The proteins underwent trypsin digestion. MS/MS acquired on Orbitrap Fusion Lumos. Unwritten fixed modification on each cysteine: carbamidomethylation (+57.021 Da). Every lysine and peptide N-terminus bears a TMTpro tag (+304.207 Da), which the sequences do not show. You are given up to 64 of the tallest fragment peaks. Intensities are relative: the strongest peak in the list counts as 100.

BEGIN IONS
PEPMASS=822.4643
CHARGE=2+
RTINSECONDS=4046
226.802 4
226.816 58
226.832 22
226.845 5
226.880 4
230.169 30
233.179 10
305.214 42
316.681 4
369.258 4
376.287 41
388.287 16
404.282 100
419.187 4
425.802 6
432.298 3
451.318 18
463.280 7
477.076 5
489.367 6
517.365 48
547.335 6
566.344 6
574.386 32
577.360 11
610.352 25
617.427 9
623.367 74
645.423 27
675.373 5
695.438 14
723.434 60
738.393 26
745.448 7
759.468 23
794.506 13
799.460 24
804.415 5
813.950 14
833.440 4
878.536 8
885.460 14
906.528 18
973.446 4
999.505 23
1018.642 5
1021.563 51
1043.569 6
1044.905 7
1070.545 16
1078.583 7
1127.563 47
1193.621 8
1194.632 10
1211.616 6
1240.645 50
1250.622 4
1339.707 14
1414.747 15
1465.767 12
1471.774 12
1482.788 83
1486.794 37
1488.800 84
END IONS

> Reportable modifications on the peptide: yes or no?
Reportable modification: yes; formylation on S9.

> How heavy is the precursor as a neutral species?
With 1.00728 as the proton mass, (m/z − 1.00728) × 2 = 1642.914 Da.

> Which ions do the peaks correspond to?
451.318,y1
566.344,y2
623.367,y3
738.393,y4
885.460,y5
999.505,y6
1070.545,y7
1127.563,y8
1240.645,y9
404.282,b1
517.365,b2
574.386,b3
645.423,b4
759.468,b5
906.528,b6
1021.563,b7
1078.583,b8
1193.621,b9
376.287,a1
489.367,a2
617.427,a4
878.536,a6
813.950,p-17^2
305.214,whole tag
1194.632,b9 isotope

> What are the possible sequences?
VLGANFDGS(+27.99)K - highly likely, 90%

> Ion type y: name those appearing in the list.
y1, y2, y3, y4, y5, y6, y7, y8 and y9.

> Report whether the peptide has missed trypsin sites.
No site was missed.

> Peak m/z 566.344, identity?
The identity of the m/z 566.344 peak is y2: the last 2 residues (SK), charge 1+.

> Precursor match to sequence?
That is an error of -2.1 ppm, since the calculated m/z is 822.4661.